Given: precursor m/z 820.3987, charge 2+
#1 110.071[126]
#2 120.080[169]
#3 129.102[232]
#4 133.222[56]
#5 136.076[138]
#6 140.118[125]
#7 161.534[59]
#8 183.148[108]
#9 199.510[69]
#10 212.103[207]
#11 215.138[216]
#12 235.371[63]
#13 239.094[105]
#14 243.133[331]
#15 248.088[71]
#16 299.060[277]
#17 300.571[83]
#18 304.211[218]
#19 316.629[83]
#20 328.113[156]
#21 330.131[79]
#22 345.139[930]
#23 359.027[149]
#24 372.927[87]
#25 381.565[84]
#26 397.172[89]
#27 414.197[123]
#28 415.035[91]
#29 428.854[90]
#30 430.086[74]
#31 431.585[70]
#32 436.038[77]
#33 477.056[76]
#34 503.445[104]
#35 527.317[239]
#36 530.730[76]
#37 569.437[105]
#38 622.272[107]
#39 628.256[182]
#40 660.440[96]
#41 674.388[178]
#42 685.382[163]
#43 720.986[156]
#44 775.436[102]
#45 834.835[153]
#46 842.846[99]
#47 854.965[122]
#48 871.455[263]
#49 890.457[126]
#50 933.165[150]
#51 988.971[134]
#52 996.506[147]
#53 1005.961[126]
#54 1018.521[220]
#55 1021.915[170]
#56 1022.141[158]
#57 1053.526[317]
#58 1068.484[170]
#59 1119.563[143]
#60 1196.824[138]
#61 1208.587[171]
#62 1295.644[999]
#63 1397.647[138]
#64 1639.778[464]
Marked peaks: y_2 +ND = 248.088; y_3 +P = 345.139; y_6 +LKV = 685.382; y_8 +GE = 871.455; y_9 +F = 1018.521; y_10 +T = 1119.563; y_12 +YD = 1397.647; b_2 +IE = 243.133; b_5 +YDT = 622.272; b_9 = 1068.484; b_11 +KV = 1295.644; y_3-NH3 = 328.113; a_2 = 215.138; precursor = 1639.778; Imm-F = 120.080; Imm-Y = 136.076
Possible identities:
#1 IEYDTFGELKVPND (0.99)
Calculated monoisotopic mass: 1638.7777 Da | Precursor mass error: +3.1 ppm | Share of listed intensity explained: 43% | Cleavages seen: 8 of 13 | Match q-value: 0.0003 | Protein match: Fumarate hydratase, mitochondrial (FH, Q148D3)

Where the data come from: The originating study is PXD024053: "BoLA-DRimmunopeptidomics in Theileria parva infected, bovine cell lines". The sample under study is from Bos taurus. Cell lysis, BoLA-I depletion then BoLA-DR immunoaffinity capture (ILA-21), acid elution, RP-HPLC fractionation with odd/even pooling; nanoLC-MS/MS on PepMap C18, HCD top20 on Orbitrap Fusion Lumos or Q Exactive HF-X. The peptides went into the measurement without being digested by a protease.